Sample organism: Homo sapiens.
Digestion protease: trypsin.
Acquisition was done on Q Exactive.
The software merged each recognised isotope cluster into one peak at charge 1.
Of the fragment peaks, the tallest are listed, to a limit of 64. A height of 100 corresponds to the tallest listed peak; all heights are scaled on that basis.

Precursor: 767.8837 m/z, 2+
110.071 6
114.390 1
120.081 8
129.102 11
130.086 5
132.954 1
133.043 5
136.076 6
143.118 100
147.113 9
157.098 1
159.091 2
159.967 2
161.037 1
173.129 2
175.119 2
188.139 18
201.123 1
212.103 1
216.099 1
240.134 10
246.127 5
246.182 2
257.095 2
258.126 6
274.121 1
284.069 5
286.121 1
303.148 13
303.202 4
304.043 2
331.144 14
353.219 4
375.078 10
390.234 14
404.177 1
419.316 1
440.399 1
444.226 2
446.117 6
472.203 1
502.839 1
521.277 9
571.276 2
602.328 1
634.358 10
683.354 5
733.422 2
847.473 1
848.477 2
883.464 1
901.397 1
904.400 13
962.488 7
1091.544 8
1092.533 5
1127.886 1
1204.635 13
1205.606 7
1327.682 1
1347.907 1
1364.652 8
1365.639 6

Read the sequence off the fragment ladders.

From precursor m/z 767.8837 and charge 2+, the neutral mass comes to 1533.753 Da.

The y-ion series, read from the C-terminus, with a start of 19.018 (water plus a proton):
y1 147.113: +128.095 = K
y2 246.182: +99.069 = V
y3 303.202: +57.020 = G
y4 390.234: +87.032 = S
y5 521.277: +131.043 = M
y6 634.358: +113.081 = L/I
y7 733.422: +99.064 = V
y8 847.473: +114.051 = N
y9 962.488: +115.015 = D
y10 1091.544: +129.056 = E
y11 1204.635: +113.091 = L/I
y12 1364.652: +160.017 = C(+57.02)
Gap between the last y ion and the whole peptide (MH+): 170.11 = L/I with the terminal +57.02

b fragments, read from the N-terminus, starting with one proton (1.007):
b ion 331.144: +330.137 = residues left unassigned
b ion 444.226: +113.082 = L/I
b ion 901.397: +457.171 = residues left unassigned

The matched peptide reads (cam)-IC(cam)LEDNVLMSGVK and has a calculated mass of 1533.753 Da. The ladders do not distinguish L from I.

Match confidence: strong
Fragment annotation: {"y1 +K": 147.113, "y2 +V": 246.182, "y3 +G": 303.202, "y4 +S": 390.234, "y5 +M": 521.277, "y6 +L": 634.358, "y7 +V": 733.422, "y8 +N": 847.473, "y9 +D": 962.488, "y10 +E": 1091.544, "y11 +L": 1204.635, "y12 +C(cam)": 1364.652, "b2 +(cam)-IC(cam)": 331.144, "b3 +L": 444.226, "b7": 901.397, "y1-H2O": 129.102, "y1-NH3": 130.086, "a1": 143.118, "a2": 303.148, "int. GV": 157.098, "int. C(cam)L-CO": 246.127, "int. C(cam)L": 274.121, "int. LEDN": 472.203, "C(cam) immonium": 133.043}